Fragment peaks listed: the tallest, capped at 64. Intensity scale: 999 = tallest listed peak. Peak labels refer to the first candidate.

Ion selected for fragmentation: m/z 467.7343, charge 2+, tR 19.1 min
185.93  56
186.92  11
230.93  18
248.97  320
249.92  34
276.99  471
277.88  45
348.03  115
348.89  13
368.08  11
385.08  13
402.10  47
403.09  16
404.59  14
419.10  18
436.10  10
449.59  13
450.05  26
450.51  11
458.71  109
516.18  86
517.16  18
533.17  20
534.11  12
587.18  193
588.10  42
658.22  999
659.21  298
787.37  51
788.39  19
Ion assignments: y4 at 402.10, y5 +N at 516.18, y6 +A at 587.18, y7 +A at 658.22, y8 +E at 787.37, b2 +FE at 276.99, b3 +A at 348.03, b4 +A at 419.10, b5 +N at 533.17, a2 at 248.97, precursor-H2O^2 at 458.71, y4 isotope at 403.09, y5 isotope at 517.16, y6 isotope at 588.10, y7 isotope at 659.21
Best candidate: FEAANPGTK
Confidence: confident
Modifications: none
Calculated monoisotopic mass: 933.4556 Da
Precursor mass error: -1.7 ppm
Share of listed intensity explained: 90%
Cleavages seen: 5 of 8
Residues the ladder does not order: P6-K9

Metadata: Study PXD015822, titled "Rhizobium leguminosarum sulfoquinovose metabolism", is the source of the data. Species: Rhizobium cf. leguminosarum. Conditions of this sample: material: whole cell lysate; treatment: sulfoquinovose. The protease used was trypsin. The mass spectrometer used was LTQ Orbitrap Elite, with CID as the fragmentation method. Fragment m/z values are accurate only to about 0.5.